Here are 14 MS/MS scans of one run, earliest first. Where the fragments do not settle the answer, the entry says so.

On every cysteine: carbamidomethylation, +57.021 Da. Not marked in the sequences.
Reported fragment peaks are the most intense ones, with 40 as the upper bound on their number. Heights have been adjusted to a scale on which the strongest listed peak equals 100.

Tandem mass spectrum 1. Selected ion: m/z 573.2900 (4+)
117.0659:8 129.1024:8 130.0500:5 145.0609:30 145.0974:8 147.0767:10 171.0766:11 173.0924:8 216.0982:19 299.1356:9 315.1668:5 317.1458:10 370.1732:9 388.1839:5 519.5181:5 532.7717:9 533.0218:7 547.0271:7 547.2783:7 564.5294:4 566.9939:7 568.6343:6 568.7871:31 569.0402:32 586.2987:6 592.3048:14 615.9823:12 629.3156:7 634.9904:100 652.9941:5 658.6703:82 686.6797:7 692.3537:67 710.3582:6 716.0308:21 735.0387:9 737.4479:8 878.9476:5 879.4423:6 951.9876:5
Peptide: SGATAGAAGGRGKGAYQDRDKPAQ
Confidence: 90%
Ion assignments: a2 = 117.0659 | y1-NH3 = 130.0500 | b2 = 145.0609 | internal AT-CO = 145.0974 | y1 = 147.0767 | internal AT = 173.0924 | b3 = 216.0982 | b4-H2O = 299.1356 | y3 = 315.1668 | b4 = 317.1458 | b5-H2O = 370.1732 | b5 = 388.1839 | y21⁴⁺ = 519.5181 | prec-H2O⁴⁺ = 568.7871 | prec-H2O⁴⁺ isotope = 569.0402 | y17³⁺ = 592.3048 | y18³⁺ = 615.9823 | y19³⁺ = 634.9904 | y20³⁺ = 658.6703 | y21³⁺ = 692.3537 | y22³⁺ = 716.0308 | y23³⁺ = 735.0387 | y17-H2O²⁺ = 878.9476 | y17-NH3²⁺ = 879.4423 | y19²⁺ = 951.9876

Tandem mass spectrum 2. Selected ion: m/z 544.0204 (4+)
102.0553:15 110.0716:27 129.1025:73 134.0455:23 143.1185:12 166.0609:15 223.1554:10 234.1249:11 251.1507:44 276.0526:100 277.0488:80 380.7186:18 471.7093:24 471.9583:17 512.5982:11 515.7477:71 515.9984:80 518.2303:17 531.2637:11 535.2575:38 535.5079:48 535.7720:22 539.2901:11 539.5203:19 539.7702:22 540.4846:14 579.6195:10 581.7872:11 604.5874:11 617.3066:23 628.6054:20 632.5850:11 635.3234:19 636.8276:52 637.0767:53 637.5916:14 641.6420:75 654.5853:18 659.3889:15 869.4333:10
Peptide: LHGEGSSSGKATGDETGAKVER
Confidence: 90%
Ion assignments: immonium E = 102.0553 | immonium H = 110.0716 | a2 = 223.1554 | b2 = 251.1507 | y7²⁺ = 380.7186 | y21⁴⁺ = 515.7477 | y21⁴⁺ isotope = 515.9984 | y10²⁺ = 531.2637 | prec-H2O⁴⁺ = 539.5203 | prec-H2O⁴⁺ isotope = 539.7702 | y18³⁺ = 579.6195 | y11²⁺ = 581.7872 | y12²⁺ = 617.3066 | y20³⁺ = 641.6420 | y6 = 659.3889

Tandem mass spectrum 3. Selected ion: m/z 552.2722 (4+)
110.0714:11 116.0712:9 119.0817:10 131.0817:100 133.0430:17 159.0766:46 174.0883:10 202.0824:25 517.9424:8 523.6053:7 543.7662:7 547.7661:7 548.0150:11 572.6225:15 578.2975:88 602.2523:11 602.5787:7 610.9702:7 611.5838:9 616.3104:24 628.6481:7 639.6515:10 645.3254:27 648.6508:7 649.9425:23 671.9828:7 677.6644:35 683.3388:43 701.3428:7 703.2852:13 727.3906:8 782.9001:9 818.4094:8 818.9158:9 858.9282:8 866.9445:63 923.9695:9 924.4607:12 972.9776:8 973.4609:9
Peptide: SANSNPAMAPRERKAGCKNF
Confidence: 90%
Ion assignments: a2 = 131.0817 | immonium C(cam) = 133.0430 | b2 = 159.0766 | internal NS-CO = 174.0883 | internal NS = 202.0824 | prec-H2O⁴⁺ = 547.7661 | prec-NH3⁴⁺ = 548.0150 | y15³⁺ = 578.2975 | y16³⁺ = 616.3104 | y17³⁺ = 645.3254 | y18³⁺ = 683.3388 | y13²⁺ = 782.9001 | y14²⁺ = 818.4094 | y14²⁺ isotope = 818.9158 | y15²⁺ = 866.9445 | y16²⁺ = 923.9695

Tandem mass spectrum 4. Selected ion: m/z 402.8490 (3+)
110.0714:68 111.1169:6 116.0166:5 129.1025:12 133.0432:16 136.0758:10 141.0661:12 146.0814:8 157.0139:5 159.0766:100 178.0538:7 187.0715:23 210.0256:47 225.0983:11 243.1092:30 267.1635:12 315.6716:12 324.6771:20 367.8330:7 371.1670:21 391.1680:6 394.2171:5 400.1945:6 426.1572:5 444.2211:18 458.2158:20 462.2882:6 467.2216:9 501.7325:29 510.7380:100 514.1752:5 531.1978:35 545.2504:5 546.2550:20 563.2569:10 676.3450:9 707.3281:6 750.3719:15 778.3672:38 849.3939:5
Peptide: DAGRYLCGAHS
Confidence: 99%
Ion assignments: immonium H = 110.0714 | immonium C(cam) = 133.0432 | immonium Y = 136.0758 | a2 = 159.0766 | b2 = 187.0715 | y2-H2O = 225.0983 | y2 = 243.1092 | y4 = 371.1670 | b4 = 400.1945 | internal CGAH = 426.1572 | y9-H2O²⁺ = 501.7325 | y9²⁺ = 510.7380 | y5 = 531.1978 | b5-H2O = 545.2504 | y10²⁺ = 546.2550 | b5 = 563.2569 | b6 = 676.3450

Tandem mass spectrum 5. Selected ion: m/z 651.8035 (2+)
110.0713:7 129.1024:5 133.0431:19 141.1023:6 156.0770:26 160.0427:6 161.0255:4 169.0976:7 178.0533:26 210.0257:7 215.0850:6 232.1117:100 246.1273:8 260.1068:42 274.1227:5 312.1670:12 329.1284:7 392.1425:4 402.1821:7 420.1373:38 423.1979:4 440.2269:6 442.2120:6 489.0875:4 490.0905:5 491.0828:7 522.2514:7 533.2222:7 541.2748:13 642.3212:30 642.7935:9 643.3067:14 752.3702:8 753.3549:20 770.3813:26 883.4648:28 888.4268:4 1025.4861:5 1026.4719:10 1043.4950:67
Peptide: CVCLQTTQGVH
Confidence: 99%
Ion assignments: immonium H = 110.0713 | a1 = 133.0431 | y1 = 156.0770 | a2 = 232.1117 | internal CL-CO = 246.1273 | b2 = 260.1068 | internal CL = 274.1227 | y3 = 312.1670 | a3 = 392.1425 | internal CLQ = 402.1821 | b3 = 420.1373 | y4-NH3 = 423.1979 | y4 = 440.2269 | y9²⁺ = 522.2514 | b4 = 533.2222 | y5 = 541.2748 | y6 = 642.3212 | prec-H2O²⁺ = 642.7935 | y7-H2O = 752.3702 | y7-NH3 = 753.3549 | y7 = 770.3813 | y8 = 883.4648 | y9-H2O = 1025.4861 | y9-NH3 = 1026.4719 | y9 = 1043.4950

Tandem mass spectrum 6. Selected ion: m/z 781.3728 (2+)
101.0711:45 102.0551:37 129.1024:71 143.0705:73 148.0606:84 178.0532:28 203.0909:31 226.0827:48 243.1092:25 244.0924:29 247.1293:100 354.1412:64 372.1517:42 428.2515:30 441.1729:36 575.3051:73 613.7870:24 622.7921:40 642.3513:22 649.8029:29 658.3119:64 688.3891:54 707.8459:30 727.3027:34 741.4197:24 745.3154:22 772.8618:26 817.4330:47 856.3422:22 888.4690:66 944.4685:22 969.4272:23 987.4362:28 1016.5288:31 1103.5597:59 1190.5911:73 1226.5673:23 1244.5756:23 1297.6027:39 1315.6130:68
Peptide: ENQSSQAELKEAVE
Confidence: 99%
Ion assignments: immonium Q = 101.0711 | a1 = 102.0551 | y1 = 148.0606 | b2-H2O = 226.0827 | internal NQ = 243.1092 | b2 = 244.0924 | y2 = 247.1293 | b3-H2O = 354.1412 | b3 = 372.1517 | internal KEAV = 428.2515 | b4-H2O = 441.1729 | y5 = 575.3051 | b11-H2O²⁺ = 613.7870 | b11²⁺ = 622.7921 | b12-NH3²⁺ = 649.8029 | b12²⁺ = 658.3119 | y6 = 688.3891 | b13²⁺ = 707.8459 | b7-H2O = 727.3027 | b7 = 745.3154 | prec-NH3²⁺ = 772.8618 | y7 = 817.4330 | b8-H2O = 856.3422 | y8 = 888.4690 | b9-H2O = 969.4272 | b9 = 987.4362 | y9 = 1016.5288 | y10 = 1103.5597 | y11 = 1190.5911 | b11-H2O = 1226.5673 | b11 = 1244.5756 | b12-H2O = 1297.6027 | b12 = 1315.6130

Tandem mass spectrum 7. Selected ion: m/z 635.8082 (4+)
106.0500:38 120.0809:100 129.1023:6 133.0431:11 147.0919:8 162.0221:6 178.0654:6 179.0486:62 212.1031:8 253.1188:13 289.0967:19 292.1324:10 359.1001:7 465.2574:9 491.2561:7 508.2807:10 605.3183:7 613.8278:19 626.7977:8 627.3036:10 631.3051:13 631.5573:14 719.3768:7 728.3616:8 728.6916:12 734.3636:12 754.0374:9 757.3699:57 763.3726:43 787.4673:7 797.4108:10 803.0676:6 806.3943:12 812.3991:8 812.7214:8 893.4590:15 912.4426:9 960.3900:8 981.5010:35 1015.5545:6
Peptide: RPPNPPKPMPNPNPNHPSSSGSFS
Confidence: 90%
Ion assignments: y1 = 106.0500 | immonium F = 120.0809 | internal PN = 212.1031 | y2 = 253.1188 | internal GSF = 292.1324 | b4 = 465.2574 | b9²⁺ = 508.2807 | b11-NH3²⁺ = 605.3183 | b11²⁺ = 613.8278 | prec-H2O⁴⁺ = 631.3051 | prec-NH3⁴⁺ = 631.5573 | b13²⁺ = 719.3768 | b21³⁺ = 734.3636 | b22³⁺ = 763.3726 | b7 = 787.4673 | b23³⁺ = 812.3991 | b16²⁺ = 893.4590 | b9 = 1015.5545

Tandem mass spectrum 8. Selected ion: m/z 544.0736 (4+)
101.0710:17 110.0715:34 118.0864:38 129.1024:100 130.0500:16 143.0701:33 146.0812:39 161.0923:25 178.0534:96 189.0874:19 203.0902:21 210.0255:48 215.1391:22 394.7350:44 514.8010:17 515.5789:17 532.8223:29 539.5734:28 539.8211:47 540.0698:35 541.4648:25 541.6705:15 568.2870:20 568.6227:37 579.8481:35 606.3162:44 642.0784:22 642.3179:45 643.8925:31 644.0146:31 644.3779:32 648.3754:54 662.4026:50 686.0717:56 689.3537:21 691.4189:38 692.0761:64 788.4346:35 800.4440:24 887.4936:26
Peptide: TSSSRAVVVKKIETRDGKLV
Confidence: 90%
Ion assignments: y1 = 118.0864 | a2 = 161.0923 | b2 = 189.0874 | y7²⁺ = 394.7350 | prec-H2O⁴⁺ = 539.5734 | prec-NH3⁴⁺ = 539.8211 | prec-NH3⁴⁺ isotope = 540.0698 | y10²⁺ = 579.8481 | y11²⁺ = 643.8925 | b18³⁺ = 648.3754 | y18³⁺ = 662.4026 | b19³⁺ = 686.0717 | b7 = 689.3537 | y19³⁺ = 691.4189 | b8 = 788.4346 | b9 = 887.4936

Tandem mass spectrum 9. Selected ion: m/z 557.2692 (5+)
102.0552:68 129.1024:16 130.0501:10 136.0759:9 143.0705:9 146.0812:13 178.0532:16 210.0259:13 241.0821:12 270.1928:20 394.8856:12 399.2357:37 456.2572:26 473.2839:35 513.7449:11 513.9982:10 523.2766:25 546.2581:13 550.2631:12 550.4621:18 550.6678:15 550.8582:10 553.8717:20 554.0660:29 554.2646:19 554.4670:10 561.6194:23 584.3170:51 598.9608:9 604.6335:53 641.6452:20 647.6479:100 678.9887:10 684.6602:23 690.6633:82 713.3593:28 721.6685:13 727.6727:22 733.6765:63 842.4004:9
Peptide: RLEGQEEEEDNRDSSMKLSFRAR
Confidence: 90%
Ion assignments: immonium E = 102.0552 | b2 = 270.1928 | y10³⁺ = 394.8856 | b3 = 399.2357 | b4 = 456.2572 | y13³⁺ = 523.2766 | y14³⁺ = 561.6194 | b5 = 584.3170 | y15³⁺ = 604.6335 | y16³⁺ = 647.6479 | y17³⁺ = 690.6633 | b6 = 713.3593 | y18³⁺ = 733.6765 | b7 = 842.4004

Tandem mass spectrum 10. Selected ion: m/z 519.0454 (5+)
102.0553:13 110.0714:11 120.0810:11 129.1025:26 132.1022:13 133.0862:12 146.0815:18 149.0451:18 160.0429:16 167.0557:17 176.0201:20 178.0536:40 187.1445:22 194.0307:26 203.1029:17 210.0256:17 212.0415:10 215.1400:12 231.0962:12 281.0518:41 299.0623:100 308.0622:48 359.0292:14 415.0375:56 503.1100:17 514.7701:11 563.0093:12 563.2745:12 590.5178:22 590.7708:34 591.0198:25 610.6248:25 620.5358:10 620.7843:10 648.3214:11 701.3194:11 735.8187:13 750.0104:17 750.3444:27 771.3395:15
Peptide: LTEFAKTCVADESHAGCEKSLHT
Confidence: 60%
Ion assignments: y1-H2O = 102.0553 | immonium H = 110.0714 | immonium F = 120.0810 | a2 = 187.1445 | b2 = 215.1400 | y13²⁺ = 735.8187 | y20³⁺ = 750.0104 | y20³⁺ isotope = 750.3444 | y14²⁺ = 771.3395

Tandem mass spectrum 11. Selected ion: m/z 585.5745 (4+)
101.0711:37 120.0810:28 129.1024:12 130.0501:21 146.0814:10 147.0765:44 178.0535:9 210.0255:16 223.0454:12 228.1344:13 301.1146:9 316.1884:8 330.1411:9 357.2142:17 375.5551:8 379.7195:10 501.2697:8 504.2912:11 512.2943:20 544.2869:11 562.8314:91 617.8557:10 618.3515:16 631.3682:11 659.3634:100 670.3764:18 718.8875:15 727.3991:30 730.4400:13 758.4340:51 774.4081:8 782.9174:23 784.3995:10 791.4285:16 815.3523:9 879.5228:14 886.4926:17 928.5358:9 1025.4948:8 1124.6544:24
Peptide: IRGGGAFVQNSQPVAVRGGGGKQV
Confidence: 90%
Ion assignments: immonium Q = 101.0711 | immonium F = 120.0810 | y2-H2O = 228.1344 | internal QNS = 330.1411 | y3-NH3 = 357.2142 | y12³⁺ = 375.5551 | b8²⁺ = 379.7195 | b6 = 512.2943 | b11²⁺ = 544.2869 | y12²⁺ = 562.8314 | y13-NH3²⁺ = 618.3515 | a7 = 631.3682 | b7 = 659.3634 | y14²⁺ = 670.3764 | y15-NH3²⁺ = 718.8875 | y15²⁺ = 727.3991 | a8 = 730.4400 | b8 = 758.4340 | b16-NH3²⁺ = 782.9174 | b16²⁺ = 791.4285 | b9 = 886.4926 | y10 = 928.5358 | y12 = 1124.6544

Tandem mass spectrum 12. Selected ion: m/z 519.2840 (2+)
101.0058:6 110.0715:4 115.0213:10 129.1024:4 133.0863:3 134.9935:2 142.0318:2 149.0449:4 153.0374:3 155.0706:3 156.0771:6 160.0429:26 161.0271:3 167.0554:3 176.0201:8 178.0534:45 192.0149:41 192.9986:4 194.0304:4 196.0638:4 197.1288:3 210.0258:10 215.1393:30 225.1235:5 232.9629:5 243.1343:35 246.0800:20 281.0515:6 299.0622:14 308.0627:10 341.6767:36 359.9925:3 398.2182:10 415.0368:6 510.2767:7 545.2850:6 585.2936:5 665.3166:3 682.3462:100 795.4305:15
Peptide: EIIPCRIH
Confidence: 99%
Ion assignments: immonium H = 110.0715 | y1 = 156.0771 | a2 = 215.1393 | b2-H2O = 225.1235 | b2 = 243.1343 | y5²⁺ = 341.6767 | y6²⁺ = 398.2182 | prec-H2O²⁺ = 510.2767 | y4 = 585.2936 | y5-NH3 = 665.3166 | y5 = 682.3462 | y6 = 795.4305

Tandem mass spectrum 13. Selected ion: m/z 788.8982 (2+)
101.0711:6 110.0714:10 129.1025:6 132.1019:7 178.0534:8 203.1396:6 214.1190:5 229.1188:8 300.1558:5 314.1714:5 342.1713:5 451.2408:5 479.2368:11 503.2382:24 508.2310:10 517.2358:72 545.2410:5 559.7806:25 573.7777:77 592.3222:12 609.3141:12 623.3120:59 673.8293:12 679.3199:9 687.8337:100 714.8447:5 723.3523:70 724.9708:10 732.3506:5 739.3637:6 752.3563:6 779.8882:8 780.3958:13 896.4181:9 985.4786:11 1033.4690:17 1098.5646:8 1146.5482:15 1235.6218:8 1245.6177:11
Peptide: VNQHLCGSHLVEAL
Confidence: 99%
Ion assignments: immonium Q = 101.0711 | immonium H = 110.0714 | y1 = 132.1019 | y2 = 203.1396 | b2 = 214.1190 | internal VE = 229.1188 | internal VEA = 300.1558 | y3-H2O = 314.1714 | a4 = 451.2408 | b4 = 479.2368 | b9-H2O²⁺ = 508.2310 | b9²⁺ = 517.2358 | b10²⁺ = 573.7777 | b5 = 592.3222 | y11-H2O²⁺ = 609.3141 | b11²⁺ = 623.3120 | y12-NH3²⁺ = 673.8293 | b12-NH3²⁺ = 679.3199 | b12²⁺ = 687.8337 | b13-NH3²⁺ = 714.8447 | b13²⁺ = 723.3523 | y13²⁺ = 739.3637 | b6 = 752.3563 | prec-H2O²⁺ = 779.8882 | prec-H2O²⁺ isotope = 780.3958 | y9 = 985.4786 | b9 = 1033.4690 | y10 = 1098.5646 | b10 = 1146.5482 | y11 = 1235.6218 | b11 = 1245.6177

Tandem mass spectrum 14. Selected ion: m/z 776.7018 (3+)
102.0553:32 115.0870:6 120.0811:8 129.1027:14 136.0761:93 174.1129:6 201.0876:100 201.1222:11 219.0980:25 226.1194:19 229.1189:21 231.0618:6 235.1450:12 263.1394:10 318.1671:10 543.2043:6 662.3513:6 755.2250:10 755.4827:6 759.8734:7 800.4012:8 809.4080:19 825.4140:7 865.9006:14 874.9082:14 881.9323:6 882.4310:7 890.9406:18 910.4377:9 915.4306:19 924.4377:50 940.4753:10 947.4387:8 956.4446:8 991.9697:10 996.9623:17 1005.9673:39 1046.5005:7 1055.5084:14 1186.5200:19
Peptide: DDPQSSWDRVKDFATVYVEA
Confidence: 90%
Ion assignments: immonium E = 102.0553 | immonium F = 120.0811 | immonium Y = 136.0761 | y2-H2O = 201.0876 | internal TV = 201.1222 | y2 = 219.0980 | internal PQ = 226.1194 | internal VE = 229.1189 | b2 = 231.0618 | internal VY-CO = 235.1450 | internal VY = 263.1394 | y3 = 318.1671 | b5 = 543.2043 | b15-H2O²⁺ = 865.9006 | b15²⁺ = 874.9082 | b16-H2O²⁺ = 915.4306 | b16²⁺ = 924.4377 | b17-H2O²⁺ = 996.9623 | b17²⁺ = 1005.9673 | b18-H2O²⁺ = 1046.5005 | b18²⁺ = 1055.5084 | b10 = 1186.5200

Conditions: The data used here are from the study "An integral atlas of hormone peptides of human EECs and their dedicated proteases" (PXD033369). The sample originates from Homo sapiens. Recorded for this sample: genotype: wild type. Proteolytic digestion was not part of the sample preparation. These spectra were measured on Orbitrap Exploris 480.